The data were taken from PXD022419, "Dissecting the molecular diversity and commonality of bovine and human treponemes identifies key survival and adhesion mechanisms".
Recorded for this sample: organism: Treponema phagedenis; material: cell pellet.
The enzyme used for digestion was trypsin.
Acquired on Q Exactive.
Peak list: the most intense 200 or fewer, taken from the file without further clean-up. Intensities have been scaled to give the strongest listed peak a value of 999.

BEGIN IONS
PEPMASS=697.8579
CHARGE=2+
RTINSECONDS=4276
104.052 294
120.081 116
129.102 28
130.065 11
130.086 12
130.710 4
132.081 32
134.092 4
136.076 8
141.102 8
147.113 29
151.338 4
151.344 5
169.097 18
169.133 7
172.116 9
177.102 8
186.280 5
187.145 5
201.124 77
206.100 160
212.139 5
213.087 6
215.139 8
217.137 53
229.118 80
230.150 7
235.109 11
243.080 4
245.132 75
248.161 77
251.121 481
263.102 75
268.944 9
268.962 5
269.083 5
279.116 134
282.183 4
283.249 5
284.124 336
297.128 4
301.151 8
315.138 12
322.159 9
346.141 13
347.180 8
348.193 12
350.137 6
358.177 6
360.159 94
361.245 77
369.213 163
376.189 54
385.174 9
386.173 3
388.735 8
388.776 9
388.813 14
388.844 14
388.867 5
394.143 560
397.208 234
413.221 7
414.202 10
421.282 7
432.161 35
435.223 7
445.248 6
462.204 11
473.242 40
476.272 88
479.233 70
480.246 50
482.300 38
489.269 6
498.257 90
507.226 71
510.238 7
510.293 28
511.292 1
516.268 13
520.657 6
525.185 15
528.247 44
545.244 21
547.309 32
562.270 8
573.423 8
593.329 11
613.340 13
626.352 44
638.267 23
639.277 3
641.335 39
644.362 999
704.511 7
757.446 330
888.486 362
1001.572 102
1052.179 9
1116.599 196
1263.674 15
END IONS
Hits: {"MFDIMLPADITK": "secure, 99%"}
Modifications: none
Molecular formula: C63H103N13O18S2
Precursor error: +1.9 ppm
Explained intensity: 84%
Bond coverage: 11 of 11
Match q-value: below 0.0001
Observed mass: 1393.701 Da
Ions assigned:
y6	644.362
b3	394.143
a2	251.121
y8	888.486
internal-PAD	284.124
y7	757.446
imm. M	104.052
internal-LPAD	397.208
y10	1116.599
b2	279.116
imm. F	120.081
y9	1001.572
internal-DIM	360.159
internal-PADIT	498.257
y4	476.272
internal-DI	229.118
internal-DI-CO	201.124
y2	248.161
y3	361.245
internal-IM	245.132
internal-FD	263.102
b4	507.226
a4	479.233
internal-FDI	376.189
internal-IM-CO	217.137
y6-H2O	626.352
internal-DIML	473.242
y5	547.309
y1	147.113
y1-H2O	129.102
b5	638.267
internal-PA	169.097
y11	1263.674
y1-NH3	130.086
internal-FD-CO	235.109
internal-PA-CO	141.102
internal-IT	215.139
internal-MLPA	413.221
y2-H2O	230.150
internal-IT-CO	187.145
internal-LPA	282.183